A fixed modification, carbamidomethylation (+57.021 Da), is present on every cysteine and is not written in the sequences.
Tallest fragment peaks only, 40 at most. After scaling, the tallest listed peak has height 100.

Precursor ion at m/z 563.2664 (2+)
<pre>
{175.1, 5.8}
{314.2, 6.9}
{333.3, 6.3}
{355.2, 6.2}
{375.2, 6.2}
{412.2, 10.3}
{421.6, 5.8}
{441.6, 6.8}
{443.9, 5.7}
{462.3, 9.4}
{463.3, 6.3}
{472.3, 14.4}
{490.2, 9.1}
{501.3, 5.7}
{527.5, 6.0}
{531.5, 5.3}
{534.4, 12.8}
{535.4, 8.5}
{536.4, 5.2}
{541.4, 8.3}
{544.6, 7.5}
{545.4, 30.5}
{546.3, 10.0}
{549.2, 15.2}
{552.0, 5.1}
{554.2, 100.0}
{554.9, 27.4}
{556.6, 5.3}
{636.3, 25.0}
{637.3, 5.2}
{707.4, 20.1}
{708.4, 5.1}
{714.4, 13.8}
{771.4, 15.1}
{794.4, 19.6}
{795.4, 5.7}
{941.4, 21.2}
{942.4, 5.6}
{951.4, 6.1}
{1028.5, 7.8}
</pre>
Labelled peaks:
mz,ion
175.1,y1
314.2,b3-H2O
333.3,y3
462.3,y4
472.3,b5-H2O
490.2,b5
549.2,y5
554.2,prec-H2O++
636.3,y6
637.3,y6 isotope
707.4,y7
708.4,y7 isotope
794.4,y8
795.4,y8 isotope
941.4,y9
942.4,y9 isotope
951.4,b10
1028.5,y10
Shortlist: {"PSFSASSEGTR": "almost certain, 99%"}
Formula: C46H72N14O19
Calculated monoisotopic mass: 1124.5098 Da
Precursor error: +7.5 ppm
Bond coverage: 9 of 10
Neutral mass: 1124.518 Da
Peptide ends: one end was not made by the enzyme

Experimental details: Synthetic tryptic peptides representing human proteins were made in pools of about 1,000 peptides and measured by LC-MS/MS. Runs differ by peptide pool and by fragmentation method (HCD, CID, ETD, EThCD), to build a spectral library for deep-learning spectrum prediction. Conditions of this sample: run type: standard; material: synthetic tryptic peptide pool. The peptide ions were fragmented by CID; the mass spectrometer was Orbitrap Fusion ETD. The fragment scans are low resolution (about ±0.5 m/z). Source: synthetic peptides.